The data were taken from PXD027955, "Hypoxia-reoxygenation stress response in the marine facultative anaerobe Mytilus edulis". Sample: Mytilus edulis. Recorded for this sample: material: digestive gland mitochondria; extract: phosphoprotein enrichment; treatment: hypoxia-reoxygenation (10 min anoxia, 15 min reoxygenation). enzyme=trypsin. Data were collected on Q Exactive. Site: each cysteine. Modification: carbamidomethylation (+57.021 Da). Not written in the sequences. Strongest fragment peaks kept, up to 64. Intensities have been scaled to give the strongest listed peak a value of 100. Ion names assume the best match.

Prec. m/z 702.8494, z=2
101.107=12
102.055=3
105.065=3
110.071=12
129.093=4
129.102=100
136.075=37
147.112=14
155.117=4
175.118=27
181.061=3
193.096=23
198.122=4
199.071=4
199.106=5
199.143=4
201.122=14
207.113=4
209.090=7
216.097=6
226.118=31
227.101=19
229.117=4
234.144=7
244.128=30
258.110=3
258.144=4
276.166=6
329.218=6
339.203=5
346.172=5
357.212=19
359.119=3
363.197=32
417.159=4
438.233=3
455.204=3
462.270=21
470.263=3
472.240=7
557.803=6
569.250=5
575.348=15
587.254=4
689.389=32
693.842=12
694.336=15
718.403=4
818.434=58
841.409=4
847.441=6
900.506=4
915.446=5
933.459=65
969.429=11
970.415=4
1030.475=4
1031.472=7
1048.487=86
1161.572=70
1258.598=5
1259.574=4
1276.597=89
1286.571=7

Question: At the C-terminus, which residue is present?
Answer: R, arginine.

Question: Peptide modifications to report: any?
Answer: Negative.

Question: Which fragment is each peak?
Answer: 175.118 -> y1 +R, 276.166 -> y2 +T, 363.197 -> y3 +S, 462.270 -> y4 +V, 575.348 -> y5 +L, 689.389 -> y6 +N, 818.434 -> y7 +E, 933.459 -> y8 +D, 1048.487 -> y9 +D, 1161.572 -> y10 +I, 1276.597 -> y11 +D, 244.128 -> b2 +KD, 357.212 -> b3 +I, 472.240 -> b4 +D, 346.172 -> y3-NH3, 915.446 -> y8-H2O, 1030.475 -> y9-H2O, 1258.598 -> y11-H2O, 1259.574 -> y11-NH3, 226.118 -> b2-H2O, 227.101 -> b2-NH3, 339.203 -> b3-H2O, 569.250 -> b5-H2O, 101.107 -> a1, 329.218 -> a3, 693.842 -> prec-H2O++, 694.336 -> prec-NH3++, 201.122 -> internal-DI-CO, 229.117 -> internal-DI, 359.119 -> internal-DEN, 102.055 -> E immonium

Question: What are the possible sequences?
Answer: KDIDDENLVSTR
Estimated probability: 99%

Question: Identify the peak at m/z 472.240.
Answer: m/z 472.240 is assigned as b4, that is, the first 4 residues (KDID), charge 1+.